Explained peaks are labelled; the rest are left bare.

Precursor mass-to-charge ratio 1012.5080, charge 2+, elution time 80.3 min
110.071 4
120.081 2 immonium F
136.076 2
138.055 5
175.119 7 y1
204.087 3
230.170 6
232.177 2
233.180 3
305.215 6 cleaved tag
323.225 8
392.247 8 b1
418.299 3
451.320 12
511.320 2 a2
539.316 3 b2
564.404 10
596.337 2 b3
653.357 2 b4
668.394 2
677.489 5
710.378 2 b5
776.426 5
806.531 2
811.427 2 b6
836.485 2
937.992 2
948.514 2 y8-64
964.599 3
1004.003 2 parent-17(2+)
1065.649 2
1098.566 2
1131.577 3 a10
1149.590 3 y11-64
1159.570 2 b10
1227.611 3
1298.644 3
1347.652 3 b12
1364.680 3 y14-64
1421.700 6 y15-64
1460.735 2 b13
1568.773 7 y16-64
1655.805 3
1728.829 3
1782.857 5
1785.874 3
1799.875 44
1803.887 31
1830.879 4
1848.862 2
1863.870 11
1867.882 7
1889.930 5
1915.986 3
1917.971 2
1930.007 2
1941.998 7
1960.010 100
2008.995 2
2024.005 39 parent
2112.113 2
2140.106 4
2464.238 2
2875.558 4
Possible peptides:
1. [+304.2071]-SFGGGTGSGFTSLLM[+15.9949]ER: good
Modified residues: a TMTpro tag on the N-terminus and oxidation on M15
Chemical formula: C81[13C]7H139N21[15N]2O29S
Calculated mass: 2023.0005 Da
Share of listed intensity explained: 24%
Backbone bonds with an ion: 10 of 16
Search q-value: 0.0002
Measured neutral mass: 2023.001 Da
Stretches of unproven order: G7-F10, T11-S12, L14-E16

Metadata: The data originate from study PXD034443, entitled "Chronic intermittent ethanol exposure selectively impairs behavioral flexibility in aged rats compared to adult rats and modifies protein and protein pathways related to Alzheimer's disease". Species: Rattus norvegicus. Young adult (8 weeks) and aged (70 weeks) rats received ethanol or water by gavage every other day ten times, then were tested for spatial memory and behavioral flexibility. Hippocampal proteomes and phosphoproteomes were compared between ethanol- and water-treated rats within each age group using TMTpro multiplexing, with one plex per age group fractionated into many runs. Sample conditions: material: hippocampus; time: aged (70 weeks old at start); tmt mix: ethanol gavage and water gavage rats; fraction: 10. Proteins were digested with trypsin. Spectra from Q Exactive HF.